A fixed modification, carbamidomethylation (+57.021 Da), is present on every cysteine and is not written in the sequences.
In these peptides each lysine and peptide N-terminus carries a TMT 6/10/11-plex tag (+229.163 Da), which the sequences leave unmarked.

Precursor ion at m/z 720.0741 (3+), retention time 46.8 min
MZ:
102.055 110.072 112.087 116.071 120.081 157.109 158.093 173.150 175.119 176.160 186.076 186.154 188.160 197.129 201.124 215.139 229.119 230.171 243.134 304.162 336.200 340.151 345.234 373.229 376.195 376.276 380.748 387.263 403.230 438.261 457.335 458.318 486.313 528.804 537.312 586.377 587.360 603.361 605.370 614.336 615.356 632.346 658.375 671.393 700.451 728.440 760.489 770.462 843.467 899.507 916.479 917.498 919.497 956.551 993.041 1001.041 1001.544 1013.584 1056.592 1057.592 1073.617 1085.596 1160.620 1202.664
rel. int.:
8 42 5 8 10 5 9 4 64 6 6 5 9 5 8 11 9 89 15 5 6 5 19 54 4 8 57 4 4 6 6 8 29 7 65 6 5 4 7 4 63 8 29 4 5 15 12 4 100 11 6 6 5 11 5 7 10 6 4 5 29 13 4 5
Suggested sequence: E[+14.0157]IEIDIEPTDKVER, strong
PTMs: methylation on E1
Formula: C89[13C]8H162N20[15N]2O32
Mass error: +3.2 ppm
Intensity explained: 80%
Neutral mass: 2157.200 Da
Stretches of unproven order: P8-T9
Fragment ions: 175.119 y1 +R | 304.162 y2 +E | 403.230 y3 +V | 760.489 y4 +K | 380.748 y4²⁺ | 438.261 y5²⁺ +D | 1073.617 y7 +PT | 537.312 y7²⁺ | 1202.664 y8 +E | 658.375 y9²⁺ +I | 373.229 b1 +E[+14.0157] | 486.313 b2 +I | 615.356 b3 +E | 728.440 b4 +I | 843.467 b5 +D | 956.551 b6 +I | 1085.596 b7 +E | 157.109 y1-H2O | 158.093 y1-NH3 | 1056.592 y7-NH3 | 528.804 y7-NH3²⁺ | 345.234 a1 | 458.318 a2 | 587.360 a3 | 1057.592 a7 | 201.124 int. ID-CO | 215.139 int. IE-CO | 229.119 int. ID | 243.134 int. IE | 457.335 int. KV | 586.377 int. KVE | 671.393 int. PTDK | 770.462 int. PTDKV | 899.507 int. PTDKVE | 102.055 imm E | 112.087 imm R-NH3 | 230.171 tag ion

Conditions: Organism(s): Mus musculus. Conditions of this sample: strain: C57BL/6 background; material: tibialis anterior muscle; health: mixed: healthy and Duchenne muscular dystrophy models; time: 80 weeks of age; multiplexed genotypes: wild type, mdx, mdx52 (3 mice each); fraction: IEF fraction 32. Digest: trypsin. Peptides were fragmented with HCD and the spectra were recorded on Q Exactive.